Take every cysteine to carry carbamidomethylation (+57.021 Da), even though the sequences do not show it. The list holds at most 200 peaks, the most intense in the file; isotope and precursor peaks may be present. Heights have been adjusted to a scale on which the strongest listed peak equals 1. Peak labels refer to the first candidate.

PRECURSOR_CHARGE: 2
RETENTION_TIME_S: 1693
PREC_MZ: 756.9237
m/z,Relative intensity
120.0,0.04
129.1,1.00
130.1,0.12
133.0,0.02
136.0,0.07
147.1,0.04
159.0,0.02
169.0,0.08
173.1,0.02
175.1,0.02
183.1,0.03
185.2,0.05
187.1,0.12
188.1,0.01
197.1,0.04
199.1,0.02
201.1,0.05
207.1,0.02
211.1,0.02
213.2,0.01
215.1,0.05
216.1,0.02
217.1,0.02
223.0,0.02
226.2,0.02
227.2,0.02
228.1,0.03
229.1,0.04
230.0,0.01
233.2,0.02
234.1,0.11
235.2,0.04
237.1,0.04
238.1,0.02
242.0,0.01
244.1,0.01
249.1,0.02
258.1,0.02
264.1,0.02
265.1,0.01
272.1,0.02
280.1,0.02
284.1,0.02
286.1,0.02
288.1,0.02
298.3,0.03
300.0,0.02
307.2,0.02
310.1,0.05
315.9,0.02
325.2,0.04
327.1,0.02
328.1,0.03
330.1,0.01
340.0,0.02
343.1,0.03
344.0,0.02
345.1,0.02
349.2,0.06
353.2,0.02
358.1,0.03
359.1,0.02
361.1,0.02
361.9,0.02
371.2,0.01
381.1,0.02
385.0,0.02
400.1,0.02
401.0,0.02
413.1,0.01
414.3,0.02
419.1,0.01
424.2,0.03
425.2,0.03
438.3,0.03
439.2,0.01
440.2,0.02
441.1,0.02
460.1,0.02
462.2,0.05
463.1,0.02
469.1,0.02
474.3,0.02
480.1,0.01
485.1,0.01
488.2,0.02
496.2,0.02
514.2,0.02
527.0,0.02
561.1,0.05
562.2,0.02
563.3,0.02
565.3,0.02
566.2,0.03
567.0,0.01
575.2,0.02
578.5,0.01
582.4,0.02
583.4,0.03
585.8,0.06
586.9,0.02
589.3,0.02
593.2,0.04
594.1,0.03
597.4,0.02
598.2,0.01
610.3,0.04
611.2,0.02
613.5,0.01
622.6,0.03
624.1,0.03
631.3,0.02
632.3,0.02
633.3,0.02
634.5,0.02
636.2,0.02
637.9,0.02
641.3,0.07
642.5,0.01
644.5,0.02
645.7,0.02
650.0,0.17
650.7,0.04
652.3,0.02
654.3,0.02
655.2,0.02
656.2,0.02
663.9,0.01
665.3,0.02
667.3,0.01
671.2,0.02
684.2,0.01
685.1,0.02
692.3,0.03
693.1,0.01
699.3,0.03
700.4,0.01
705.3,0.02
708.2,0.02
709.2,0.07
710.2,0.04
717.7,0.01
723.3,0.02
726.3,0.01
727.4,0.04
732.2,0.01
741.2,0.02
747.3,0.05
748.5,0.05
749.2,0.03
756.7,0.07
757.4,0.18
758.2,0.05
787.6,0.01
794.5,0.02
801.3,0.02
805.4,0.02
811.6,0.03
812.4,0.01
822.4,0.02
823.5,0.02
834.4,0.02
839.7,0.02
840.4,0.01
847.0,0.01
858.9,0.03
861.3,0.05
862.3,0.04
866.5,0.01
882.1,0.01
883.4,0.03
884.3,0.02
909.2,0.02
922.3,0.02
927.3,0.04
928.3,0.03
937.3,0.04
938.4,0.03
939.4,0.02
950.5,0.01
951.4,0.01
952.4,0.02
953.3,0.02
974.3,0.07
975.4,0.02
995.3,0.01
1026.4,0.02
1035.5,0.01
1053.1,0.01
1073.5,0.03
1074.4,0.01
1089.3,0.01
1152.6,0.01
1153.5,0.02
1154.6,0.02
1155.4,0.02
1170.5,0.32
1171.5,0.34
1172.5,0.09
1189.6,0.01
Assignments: 129.1: y1-H2O, 147.1: y1, 187.1: a2, 197.1: b2-H2O, 215.1: b2, 234.1: y2, 325.2: b3-H2O, 343.1: b3, 349.2: y3, 462.2: y4, 561.1: y5, 562.2: y5+i, 650.0: y11²⁺, 747.3: y6, 861.3: y7, 974.3: y8, 975.4: y8+i, 1073.5: y9, 1074.4: y9+i, 1170.5: y10
Peptide call: DVKPVLNWVLDSK (confidence 99%)
Formula: C70H113N17O20
Error: -1.3 ppm
Matched intensity: 33%
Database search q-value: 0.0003
From protein: DNA-binding protein Ets97D (Ets97D, Q04688)

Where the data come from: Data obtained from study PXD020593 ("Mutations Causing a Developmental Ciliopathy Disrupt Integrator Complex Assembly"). Organisms in this study: Drosophila melanogaster and Homo sapiens. Recorded for this sample: strain: S2. The enzyme used for digestion was trypsin. Acquisition was done on Orbitrap Fusion. Low-resolution MS/MS; allow 0.5 m/z on fragment masses.